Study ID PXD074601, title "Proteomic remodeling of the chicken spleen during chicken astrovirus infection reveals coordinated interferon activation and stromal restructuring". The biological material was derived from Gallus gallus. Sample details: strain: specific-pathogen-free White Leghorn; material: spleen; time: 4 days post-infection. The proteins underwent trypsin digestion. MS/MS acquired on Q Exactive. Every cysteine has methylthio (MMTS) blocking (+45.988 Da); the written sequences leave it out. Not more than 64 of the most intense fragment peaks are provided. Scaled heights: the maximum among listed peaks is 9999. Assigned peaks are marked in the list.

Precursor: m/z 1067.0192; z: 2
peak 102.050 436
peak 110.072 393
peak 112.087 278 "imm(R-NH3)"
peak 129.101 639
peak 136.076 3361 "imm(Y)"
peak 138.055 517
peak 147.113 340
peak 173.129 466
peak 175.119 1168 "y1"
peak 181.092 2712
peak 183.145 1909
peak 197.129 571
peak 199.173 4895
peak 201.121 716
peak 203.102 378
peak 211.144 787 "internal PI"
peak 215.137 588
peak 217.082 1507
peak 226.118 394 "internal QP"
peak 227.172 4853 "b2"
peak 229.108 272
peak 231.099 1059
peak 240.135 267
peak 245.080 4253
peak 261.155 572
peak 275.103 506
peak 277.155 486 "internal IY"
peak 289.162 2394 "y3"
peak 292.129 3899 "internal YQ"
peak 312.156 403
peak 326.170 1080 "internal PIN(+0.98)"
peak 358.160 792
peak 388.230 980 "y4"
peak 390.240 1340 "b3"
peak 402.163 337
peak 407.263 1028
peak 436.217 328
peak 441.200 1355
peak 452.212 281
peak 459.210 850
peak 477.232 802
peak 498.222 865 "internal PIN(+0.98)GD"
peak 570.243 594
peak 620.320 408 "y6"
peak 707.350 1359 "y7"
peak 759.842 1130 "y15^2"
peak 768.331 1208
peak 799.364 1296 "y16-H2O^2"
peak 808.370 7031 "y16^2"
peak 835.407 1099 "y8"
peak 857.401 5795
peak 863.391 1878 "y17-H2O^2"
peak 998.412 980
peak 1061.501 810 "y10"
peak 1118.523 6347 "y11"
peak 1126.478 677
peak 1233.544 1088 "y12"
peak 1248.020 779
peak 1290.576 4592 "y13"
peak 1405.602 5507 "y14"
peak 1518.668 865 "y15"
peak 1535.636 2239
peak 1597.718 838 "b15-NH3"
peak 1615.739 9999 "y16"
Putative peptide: IIYQPIN(+0.98)GDGPEQSTMVGGR
Estimated confidence: confident
Next best: nothing close
Formula: C91H145N25O32S | Theoretical neutral mass: 2132.0208 Da | Precursor error: +1.4 ppm | Organism: Gallus gallus | Neutral mass: 2132.024 Da | Residues the ladder does not order: P11-E12, T15-M16